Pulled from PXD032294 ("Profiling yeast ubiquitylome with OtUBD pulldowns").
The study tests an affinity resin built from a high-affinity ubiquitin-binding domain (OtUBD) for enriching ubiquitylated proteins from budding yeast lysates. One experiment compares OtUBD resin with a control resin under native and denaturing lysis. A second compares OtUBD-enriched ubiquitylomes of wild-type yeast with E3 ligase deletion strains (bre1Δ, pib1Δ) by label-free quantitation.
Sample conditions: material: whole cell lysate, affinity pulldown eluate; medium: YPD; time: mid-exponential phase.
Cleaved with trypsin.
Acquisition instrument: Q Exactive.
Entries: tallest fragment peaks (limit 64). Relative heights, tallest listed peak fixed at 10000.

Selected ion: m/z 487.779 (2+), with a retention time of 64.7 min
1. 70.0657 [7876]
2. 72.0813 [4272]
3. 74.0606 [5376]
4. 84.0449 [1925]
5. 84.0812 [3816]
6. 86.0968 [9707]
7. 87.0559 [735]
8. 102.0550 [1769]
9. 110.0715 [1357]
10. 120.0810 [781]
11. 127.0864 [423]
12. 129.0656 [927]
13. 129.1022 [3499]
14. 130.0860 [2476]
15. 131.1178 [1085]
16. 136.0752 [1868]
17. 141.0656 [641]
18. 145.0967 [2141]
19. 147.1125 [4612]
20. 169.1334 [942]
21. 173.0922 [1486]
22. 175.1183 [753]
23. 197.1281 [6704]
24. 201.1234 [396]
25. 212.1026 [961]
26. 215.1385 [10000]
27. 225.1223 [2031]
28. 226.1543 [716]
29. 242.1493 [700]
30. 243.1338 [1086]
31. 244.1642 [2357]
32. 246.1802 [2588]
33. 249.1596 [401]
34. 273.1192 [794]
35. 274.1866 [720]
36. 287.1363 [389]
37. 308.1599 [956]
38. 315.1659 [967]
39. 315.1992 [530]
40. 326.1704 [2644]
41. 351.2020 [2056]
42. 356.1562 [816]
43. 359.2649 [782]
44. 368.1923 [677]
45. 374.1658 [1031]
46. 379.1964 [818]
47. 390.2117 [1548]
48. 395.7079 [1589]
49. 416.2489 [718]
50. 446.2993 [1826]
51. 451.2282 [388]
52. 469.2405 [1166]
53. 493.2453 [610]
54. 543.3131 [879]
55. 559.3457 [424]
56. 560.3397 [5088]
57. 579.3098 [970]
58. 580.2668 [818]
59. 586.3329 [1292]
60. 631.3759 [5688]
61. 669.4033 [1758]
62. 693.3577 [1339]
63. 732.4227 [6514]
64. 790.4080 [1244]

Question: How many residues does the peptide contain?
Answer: 9 residues in total.

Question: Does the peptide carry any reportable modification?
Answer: No, none to report.

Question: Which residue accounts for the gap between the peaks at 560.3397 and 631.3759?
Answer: Peak-to-peak difference 71.0362; matches alanine (A), residue mass 71.0371.

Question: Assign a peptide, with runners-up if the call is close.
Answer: ELTANSIVK
ID confidence: 0.99

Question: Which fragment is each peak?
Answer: 72.0813 = Imm-V | 74.0606 = Imm-T | 84.0449 = Imm-E-H2O | 84.0812 = Imm-K-NH3 | 86.0968 = Imm-L/I | 87.0559 = Imm-N | 102.0550 = a1 | 129.1022 = y1-H2O | 130.0860 = y1-NH3 | 145.0967 = TA-CO internal | 147.1125 = y1 | 173.0922 = TA internal | 201.1234 = SI internal | 215.1385 = a2 | 225.1223 = b2-H2O | 243.1338 = b2 | 246.1802 = y2 | 273.1192 = ANS internal | 287.1363 = TAN internal | 315.1659 = NSI internal | 326.1704 = b3-H2O | 359.2649 = y3 | 374.1658 = TANS internal | 446.2993 = y4 | 543.3131 = y5-NH3 | 560.3397 = y5 | 631.3759 = y6 | 732.4227 = y7
Probable second peptide in the scan: KNFPVSPNYTAPK (3+, m/z 488.26): 244.1642 = y2 | 390.2117 = b3 | 416.2489 = y4 | 579.3098 = y5 | 586.3329 = b5 | 693.3577 = y6 | 790.4080 = y7